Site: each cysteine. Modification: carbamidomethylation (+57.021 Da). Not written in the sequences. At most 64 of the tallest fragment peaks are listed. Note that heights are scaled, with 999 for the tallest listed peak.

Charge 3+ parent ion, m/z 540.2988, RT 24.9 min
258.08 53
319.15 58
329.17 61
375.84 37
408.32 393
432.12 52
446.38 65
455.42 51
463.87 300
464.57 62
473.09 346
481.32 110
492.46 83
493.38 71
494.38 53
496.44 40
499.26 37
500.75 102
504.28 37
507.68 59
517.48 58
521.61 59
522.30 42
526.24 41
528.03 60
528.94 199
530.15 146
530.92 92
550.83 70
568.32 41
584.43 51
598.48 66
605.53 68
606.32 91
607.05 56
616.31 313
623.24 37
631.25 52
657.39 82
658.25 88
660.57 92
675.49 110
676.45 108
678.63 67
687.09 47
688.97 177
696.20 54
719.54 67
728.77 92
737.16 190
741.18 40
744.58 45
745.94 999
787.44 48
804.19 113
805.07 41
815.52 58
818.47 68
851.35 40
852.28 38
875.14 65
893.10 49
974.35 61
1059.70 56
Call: KNGFLDEAKVQLEK (confidence 99%)
Mods: none
Elemental formula: C72H119N19O23
Calculated mass: 1617.8726 Da
Error: +1.2 ppm
Intensity explained: 52%
Neutral mass: 1617.875 Da
Order not fixed by the main ion series: F4-D6, A8-K9, V10-K14
Fragment assignments:
| m/z | ion |
|---|---|
| 745.94 | y13++ |
| 408.32 | y7++ |
| 473.09 | y8++ |
| 616.31 | y5+ |
| 463.87 | y8-H2O++ |
| 737.16 | b13++ or y13-H2O++ |
| 688.97 | y12++ |
| 804.19 | b7+ |
| 675.49 | b6+ |
| 660.57 | y11++ |
| 658.25 | b6-NH3+ |
| 657.39 | b6-H2O+ |
| 815.52 | y7+ |
| 258.08 | y2-H2O+ |
| 805.07 | b7+ iso1 |
| 499.26 | y4-H2O+ |

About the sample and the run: The study's record names Acetobacterium wieringae and Anaerotignum neopropionicum DSM 3847. Sample conditions: strain: Acetobacterium wieringae strain JM + Anaerotignum neopropionicum DSM 3847; material: cell pellet; treatment: carbon monoxide with 20 mM acetate; medium: basal medium with 1 mM formate, 0.1 g/L yeast extract, 20 mM acetate, CO/N2/CO2 (50:30:20) headspace; time: day 4; extract: SDS lysate, in-gel trypsin digest; fraction: gel slice 2. The digesting enzyme was trypsin. Instrument: LTQ Orbitrap, CID. Fragments were measured at unit resolution, so match them within 0.5 m/z.